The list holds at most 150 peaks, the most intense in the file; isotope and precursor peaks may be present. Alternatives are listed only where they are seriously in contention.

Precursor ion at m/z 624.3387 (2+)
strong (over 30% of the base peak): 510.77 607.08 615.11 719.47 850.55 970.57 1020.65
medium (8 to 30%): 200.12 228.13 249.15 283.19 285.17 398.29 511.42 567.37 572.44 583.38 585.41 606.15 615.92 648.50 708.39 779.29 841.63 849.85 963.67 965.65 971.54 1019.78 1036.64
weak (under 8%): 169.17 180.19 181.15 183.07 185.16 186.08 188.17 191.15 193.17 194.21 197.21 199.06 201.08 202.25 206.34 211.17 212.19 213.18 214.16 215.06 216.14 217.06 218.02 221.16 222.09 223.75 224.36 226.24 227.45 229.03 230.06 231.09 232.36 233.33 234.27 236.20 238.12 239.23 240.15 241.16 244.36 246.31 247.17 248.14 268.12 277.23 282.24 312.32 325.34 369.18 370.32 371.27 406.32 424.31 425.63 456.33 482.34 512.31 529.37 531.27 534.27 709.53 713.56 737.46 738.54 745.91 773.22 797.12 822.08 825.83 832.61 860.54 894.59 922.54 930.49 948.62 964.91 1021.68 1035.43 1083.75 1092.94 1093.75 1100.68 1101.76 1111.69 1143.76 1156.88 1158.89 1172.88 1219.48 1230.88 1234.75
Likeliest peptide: NIGIMAHIDAGK(+8.01) (prob. 99%)
Mass error: +3.6 ppm
Matched intensity: 64%
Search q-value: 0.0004
Order not fixed by the main ion series: I8-D9
Interpreted peaks:
283.19  y3
511.42  y5
648.50  y6
719.47  y7
850.55  y8
963.67  y9
482.34  y9^2+
1020.65  y10
510.77  y10^2+
567.37  y11^2+
228.13  b2
285.17  b3
529.37  b5
737.46  b7
965.65  b9
1036.64  b10
1093.75  b11
211.17  b2-17
583.38  b6-17
948.62  b9-17
200.12  a2
370.32  a4
572.44  a6
398.29  y4 or b4
615.11  parent-18^2+
738.54  b7 isotope
1021.68  y10 isotope

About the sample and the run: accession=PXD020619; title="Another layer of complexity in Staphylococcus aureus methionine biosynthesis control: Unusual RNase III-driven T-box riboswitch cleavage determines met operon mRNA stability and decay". In terms of species, the sample is from Staphylococcus aureus subsp. aureus str. Newman. Experimental condition: strain: Newman; material: cells; medium: chemically defined medium without methionine; treatment: methionine addition after methionine deprivation; dose: 10 mM methionine. Proteolysis was carried out with trypsin. Expect fragment mass errors of up to 0.5 m/z.